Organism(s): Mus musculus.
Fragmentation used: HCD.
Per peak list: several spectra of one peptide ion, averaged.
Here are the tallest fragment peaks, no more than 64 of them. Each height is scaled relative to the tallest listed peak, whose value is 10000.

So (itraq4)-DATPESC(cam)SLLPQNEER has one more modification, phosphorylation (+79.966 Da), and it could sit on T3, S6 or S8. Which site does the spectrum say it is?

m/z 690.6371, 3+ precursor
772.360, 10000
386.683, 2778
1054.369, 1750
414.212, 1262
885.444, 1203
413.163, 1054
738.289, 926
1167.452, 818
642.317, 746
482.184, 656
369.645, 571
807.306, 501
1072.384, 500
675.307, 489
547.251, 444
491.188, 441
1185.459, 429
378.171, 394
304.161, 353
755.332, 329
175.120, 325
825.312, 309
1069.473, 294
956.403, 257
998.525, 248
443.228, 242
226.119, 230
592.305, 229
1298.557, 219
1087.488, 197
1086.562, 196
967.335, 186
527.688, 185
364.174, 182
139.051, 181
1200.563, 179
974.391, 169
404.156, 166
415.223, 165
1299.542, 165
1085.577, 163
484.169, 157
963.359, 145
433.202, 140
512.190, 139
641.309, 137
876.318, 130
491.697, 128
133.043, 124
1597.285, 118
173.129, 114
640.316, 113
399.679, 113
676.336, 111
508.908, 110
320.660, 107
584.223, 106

What is seen for b3 at 512.190 and b5 at 738.289 fits T3 and does not fit S6. What is seen for b5 at 738.289, b6 at 825.312 and y9 at 1085.577 fits T3 and does not fit S8. The modification is on T3: (itraq4)-DAT(ph)PESC(cam)SLLPQNEER.

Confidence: very strong, 99%
Peak annotations: 175.120 -> y1 +R | 304.161 -> y2 +E | 433.202 -> y3 +E | 547.251 -> y4 +N | 675.307 -> y5 +Q | 772.360 -> y6 +P | 386.683 -> y6^2+ | 885.444 -> y7 +L | 443.228 -> y7^2+ | 998.525 -> y8 +L | 1085.577 -> y9 +S | 512.190 -> b3 +(itraq4)-DAT(ph) | 738.289 -> b5 +PE | 825.312 -> b6 +S | 1072.384 -> b8 +C(cam)S | 1185.459 -> b9 +L | 1298.557 -> b10 +L | 755.332 -> y6-17 | 378.171 -> y6-17^2+ | 414.212 -> b3-98 | 640.316 -> b5-98 | 807.306 -> b6-18 | 967.335 -> b7-18 | 974.391 -> b8-98 | 1054.369 -> b8-18 | 1087.488 -> b9-98 | 1167.452 -> b9-18 | 1200.563 -> b10-98 | 226.119 -> int(PQ) | 133.043 -> imm. C(cam) | 415.223 -> b3-98 isotope | 1086.562 -> y9 isotope | 1299.542 -> b10 isotope